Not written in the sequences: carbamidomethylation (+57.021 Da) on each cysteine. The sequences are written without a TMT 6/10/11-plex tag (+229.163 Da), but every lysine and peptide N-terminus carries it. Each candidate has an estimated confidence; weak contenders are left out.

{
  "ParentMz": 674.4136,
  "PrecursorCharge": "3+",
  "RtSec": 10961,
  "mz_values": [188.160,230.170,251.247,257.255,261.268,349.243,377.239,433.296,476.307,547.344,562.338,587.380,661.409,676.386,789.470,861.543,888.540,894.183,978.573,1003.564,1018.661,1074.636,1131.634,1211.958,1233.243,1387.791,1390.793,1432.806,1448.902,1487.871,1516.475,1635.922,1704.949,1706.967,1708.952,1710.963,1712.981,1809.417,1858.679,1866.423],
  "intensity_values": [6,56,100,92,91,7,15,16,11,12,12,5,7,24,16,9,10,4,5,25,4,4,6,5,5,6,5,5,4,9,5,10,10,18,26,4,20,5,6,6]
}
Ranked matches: {"FVAELVDKVEGK": "high"}
Chemical formula: C85[13C]12H160N17[15N]3O25
Mass error: +0.6 ppm
Precursor neutral mass: 2020.219 Da
Order not fixed by the main ion series: G11-K12
Peaks accounted for: 230.170 (intact tag), 1003.564 (b7), 676.386 (b4), 789.470 (b5), 433.296 (y2), 377.239 (b1), 547.344 (b3), 562.338 (y3), 476.307 (b2), 888.540 (b6), 349.243 (a1), 661.409 (y4), 1018.661 (y5)

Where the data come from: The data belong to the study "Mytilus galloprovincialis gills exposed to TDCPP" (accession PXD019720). Taxonomy: Mytilus galloprovincialis. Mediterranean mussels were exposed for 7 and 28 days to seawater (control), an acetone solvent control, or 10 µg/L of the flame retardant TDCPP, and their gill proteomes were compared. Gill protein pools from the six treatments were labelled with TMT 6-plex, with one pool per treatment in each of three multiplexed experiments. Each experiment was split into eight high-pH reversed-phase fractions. The sample: run type: fraction series; material: gills; mixed conditions: control, solvent control (acetone) and TDCPP 10 µg/L at 7 and 28 days; extract: high pH reversed-phase peptide fraction; fraction: fraction 6. Digestion of the proteins employed trypsin. For these measurements the instrument was LTQ Orbitrap Elite.